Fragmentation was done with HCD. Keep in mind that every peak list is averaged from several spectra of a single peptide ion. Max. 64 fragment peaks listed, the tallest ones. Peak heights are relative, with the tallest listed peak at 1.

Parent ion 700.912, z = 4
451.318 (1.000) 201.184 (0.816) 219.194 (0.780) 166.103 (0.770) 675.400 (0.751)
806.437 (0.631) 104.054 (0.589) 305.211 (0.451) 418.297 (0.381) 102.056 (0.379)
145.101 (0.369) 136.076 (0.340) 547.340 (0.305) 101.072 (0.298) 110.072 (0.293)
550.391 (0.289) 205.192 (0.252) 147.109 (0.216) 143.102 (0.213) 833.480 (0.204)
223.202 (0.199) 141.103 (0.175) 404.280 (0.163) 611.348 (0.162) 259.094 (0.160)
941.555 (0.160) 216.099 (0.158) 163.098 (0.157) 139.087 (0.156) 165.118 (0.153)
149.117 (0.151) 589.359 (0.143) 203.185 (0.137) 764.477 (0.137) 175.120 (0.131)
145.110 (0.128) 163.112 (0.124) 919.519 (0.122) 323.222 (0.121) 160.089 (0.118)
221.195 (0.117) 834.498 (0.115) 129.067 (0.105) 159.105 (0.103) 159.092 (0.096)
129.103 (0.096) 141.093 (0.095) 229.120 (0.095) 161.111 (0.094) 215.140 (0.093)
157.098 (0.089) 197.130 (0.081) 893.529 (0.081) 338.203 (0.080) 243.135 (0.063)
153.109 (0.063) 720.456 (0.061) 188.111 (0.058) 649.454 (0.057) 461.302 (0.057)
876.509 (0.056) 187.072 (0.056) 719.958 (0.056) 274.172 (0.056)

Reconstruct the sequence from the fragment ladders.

Neutral precursor mass: 2799.619 Da, from m/z 700.912 at charge 4+.

y series, C-terminal end first, starting from the mass of water plus a proton (19.018):
y1 451.318: +432.300 = K(+304.21)
y2 550.391: +99.073 = V
y3 649.454: +99.063 = V
y4 764.477: +115.023 = D
y5 893.529: +129.052 = E
Final y -> MH+: 1907.10 = residues not identified by this step

We read the b series from the N-terminus, starting from a proton (1.007):
b1 418.297: +417.290 = L/I with the terminal +304.21
b2 547.340: +129.043 = E
b3 675.400: +128.060 = Q
b4 806.437: +131.037 = M
b5 919.519: +113.082 = L/I

The complement of y 893.529 lies 988.59 from b 919.519: residues not identified by this step

Result: [iTRAQ8plex]-LEQML{988.59}EDVVK[iTRAQ8plex], incomplete where a mass is shown. Each L may be isoleucine.

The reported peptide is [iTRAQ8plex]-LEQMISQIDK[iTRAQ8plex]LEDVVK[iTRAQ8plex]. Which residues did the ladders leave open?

The gap of 988.59 is SQIDK[iTRAQ8plex]L, calculated 988.586.
Calculated mass 2799.618 Da; observed 2799.619 Da.

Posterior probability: 0.99
Fragment annotation: 451.318 -> y1, 675.400 -> b3, 806.437 -> b4, 104.054 -> M immonium, 305.211 -> whole tag, 418.297 -> b1, 102.056 -> E immonium, 547.340 -> b2, 101.072 -> Q immonium, 550.391 -> y2, 941.555 -> y11^2+, 764.477 -> y4, 919.519 -> b5, 893.529 -> y5, 720.456 -> y7^2+ 13C, 649.454 -> y3, 876.509 -> y5-NH3, 719.958 -> y7^2+